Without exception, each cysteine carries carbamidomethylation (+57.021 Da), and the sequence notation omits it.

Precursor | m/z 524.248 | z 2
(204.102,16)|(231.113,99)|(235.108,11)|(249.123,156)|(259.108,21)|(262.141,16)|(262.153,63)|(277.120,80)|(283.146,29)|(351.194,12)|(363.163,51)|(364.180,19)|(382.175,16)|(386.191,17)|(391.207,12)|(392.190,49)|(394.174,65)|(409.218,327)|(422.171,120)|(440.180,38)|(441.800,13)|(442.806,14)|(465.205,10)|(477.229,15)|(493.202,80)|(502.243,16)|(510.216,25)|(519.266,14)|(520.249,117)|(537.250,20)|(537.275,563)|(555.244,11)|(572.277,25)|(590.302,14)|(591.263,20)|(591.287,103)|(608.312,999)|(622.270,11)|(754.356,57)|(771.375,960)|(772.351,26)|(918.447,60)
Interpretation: EFYAQFSR (confidence 99%)
Monoisotopic mass: 1046.4821 Da
Matched intensity: 89%
Taxon: Akkermansia muciniphila
Interpreted peaks:
m/z 262.153: y2
m/z 409.218: y3
m/z 537.275: y4
m/z 608.312: y5
m/z 771.375: y6
m/z 386.191: y6(2+)
m/z 918.447: y7
m/z 277.120: b2
m/z 440.180: b3
m/z 391.207: y3-18
m/z 392.190: y3-17
m/z 519.266: y4-18
m/z 520.249: y4-17
m/z 590.302: y5-18
m/z 591.287: y5-17
m/z 754.356: y6-17
m/z 259.108: b2-18
m/z 422.171: b3-18
m/z 493.202: b4-18
m/z 249.123: a2
m/z 235.108: YA internal
m/z 363.163: YAQ internal
m/z 382.175: FYA internal

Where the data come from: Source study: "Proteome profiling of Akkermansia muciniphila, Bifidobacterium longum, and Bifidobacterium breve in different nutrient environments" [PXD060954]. Species sampled: Akkermansia muciniphila ATCC BAA-835. Conditions of this sample: strain: ATCC BAA-835; treatment: monoculture; medium: BHI base medium; material: cell pellet; time: 24 h. The digestion used trypsin. Mass spectrometer used: timsTOF Pro.